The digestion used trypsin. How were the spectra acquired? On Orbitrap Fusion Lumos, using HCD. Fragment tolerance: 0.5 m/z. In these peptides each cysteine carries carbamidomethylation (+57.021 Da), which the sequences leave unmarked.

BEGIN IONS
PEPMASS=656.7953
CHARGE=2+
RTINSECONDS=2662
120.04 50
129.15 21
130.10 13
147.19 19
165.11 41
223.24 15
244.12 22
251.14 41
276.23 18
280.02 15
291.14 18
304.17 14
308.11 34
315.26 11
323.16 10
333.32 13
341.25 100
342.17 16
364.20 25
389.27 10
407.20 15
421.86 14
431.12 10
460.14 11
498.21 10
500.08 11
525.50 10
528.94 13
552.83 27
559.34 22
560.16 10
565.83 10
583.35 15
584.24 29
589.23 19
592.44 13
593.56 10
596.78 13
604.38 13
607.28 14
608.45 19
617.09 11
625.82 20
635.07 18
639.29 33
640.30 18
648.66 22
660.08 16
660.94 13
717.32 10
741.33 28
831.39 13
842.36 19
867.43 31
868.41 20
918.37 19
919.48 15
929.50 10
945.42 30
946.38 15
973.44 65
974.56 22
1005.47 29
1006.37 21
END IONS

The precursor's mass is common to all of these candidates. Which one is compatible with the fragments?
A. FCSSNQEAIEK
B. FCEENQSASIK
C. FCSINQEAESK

Answer: A

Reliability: secure, 99%
Annotated peaks: 129.15 [y1-H2O], 147.19 [y1], 276.23 [y2], 280.02 [a2], 308.11 [b2], 389.27 [y3], 460.14 [y4], 583.35 [y10++], 589.23 [y5], 717.32 [y6], 831.39 [y7], 918.37 [y8], 1005.47 [y9], 1006.37 [y9 M+1]